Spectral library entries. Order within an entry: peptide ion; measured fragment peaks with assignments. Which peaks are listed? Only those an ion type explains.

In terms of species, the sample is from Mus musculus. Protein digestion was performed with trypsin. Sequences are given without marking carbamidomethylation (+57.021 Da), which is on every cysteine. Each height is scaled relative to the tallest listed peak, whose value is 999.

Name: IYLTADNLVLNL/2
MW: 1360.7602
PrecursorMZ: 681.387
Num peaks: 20
132.102 199 y1
136.076 665 imm. Y
213.160 128 int. LV
228.134 841 y2-H2O
229.118 640 y2-NH3
246.145 813 y2
249.159 999 a2
277.154 801 b2
327.202 207 int. NLV
342.202 141 y3-NH3
343.161 174 int. DNL
359.229 204 y3
414.197 165 int. ADNL
773.379 194 b7-H2O
774.366 307 b7-NH3
791.393 515 b7
886.468 168 b8-H2O
887.453 182 b8-NH3
904.477 527 b8
1003.550 127 b9
ID confidence: 99%